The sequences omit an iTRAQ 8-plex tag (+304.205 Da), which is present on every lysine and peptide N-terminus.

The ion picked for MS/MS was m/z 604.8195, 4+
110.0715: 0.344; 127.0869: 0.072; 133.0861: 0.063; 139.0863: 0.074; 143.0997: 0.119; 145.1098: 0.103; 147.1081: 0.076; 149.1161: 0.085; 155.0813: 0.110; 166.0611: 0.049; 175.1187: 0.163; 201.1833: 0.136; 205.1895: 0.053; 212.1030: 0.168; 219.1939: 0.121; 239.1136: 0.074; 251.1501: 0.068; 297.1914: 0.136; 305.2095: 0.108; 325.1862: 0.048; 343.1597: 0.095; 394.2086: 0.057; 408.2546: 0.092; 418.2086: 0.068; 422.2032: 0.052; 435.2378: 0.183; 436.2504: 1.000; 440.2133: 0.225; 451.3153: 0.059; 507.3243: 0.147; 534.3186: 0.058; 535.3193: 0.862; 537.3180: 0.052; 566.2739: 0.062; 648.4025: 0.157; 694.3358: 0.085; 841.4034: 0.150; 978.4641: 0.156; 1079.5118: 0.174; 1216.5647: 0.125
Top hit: MVIPGGIDIHTHFQMPYR - 0.99
Formula: C103[13C]7H170N29[15N]O27S2
Theoretical neutral mass: 2415.2498 Da
Matched intensity: 79%
Backbone bonds with an ion: 11 of 17
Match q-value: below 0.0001
Taxon: Acanthochromis polyacanthus
Observed mass: 2415.249 Da
Order not shown by the fragments: P4-I9, P16-Y17
Ion assignments:
110.0715: 0.344 [imm H]; 127.0869: 0.072 [int. PG-CO]; 133.0861: 0.063 [?]; 139.0863: 0.074 [?]; 143.0997: 0.119 [?]; 145.1098: 0.103 [?]; 147.1081: 0.076 [?]; 149.1161: 0.085 [?]; 155.0813: 0.110 [int. PG]; 166.0611: 0.049 [?]; 175.1187: 0.163 [y1]; 201.1833: 0.136 [?]; 205.1895: 0.053 [?]; 212.1030: 0.168 [int. PGG]; 219.1939: 0.121 [?]; 239.1136: 0.074 [int. HT]; 251.1501: 0.068 [int. IH]; 297.1914: 0.136 [?]; 305.2095: 0.108 [tag ion]; 325.1862: 0.048 [int. IPGG]; 343.1597: 0.095 [int. GGID]; 394.2086: 0.057 [?]; 408.2546: 0.092 [a1]; 418.2086: 0.068 [y3-NH3]; 422.2032: 0.052 [?]; 435.2378: 0.183 [y3]; 436.2504: 1.000 [b1]; 440.2133: 0.225 [int. PGGID]; 451.3153: 0.059 [?]; 507.3243: 0.147 [a2]; 534.3186: 0.058 [?]; 535.3193: 0.862 [b2]; 537.3180: 0.052 [?]; 566.2739: 0.062 [y4]; 648.4025: 0.157 [b3]; 694.3358: 0.085 [y5]; 841.4034: 0.150 [y6]; 978.4641: 0.156 [y7]; 1079.5118: 0.174 [y8]; 1216.5647: 0.125 [y9]

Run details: Biological source: Acanthochromis polyacanthus. Recorded for this sample: material: whole brain; time: juvenile, 5 weeks old; extract: protein, tryptic peptides, SCX fractionated; mixed channels: control and elevated CO2 (short-term, long-term, inter-generational) for sensitive and tolerant parental phenotypes. Digestion: trypsin. The mass spectrometer used for acquisition was Q Exactive HF.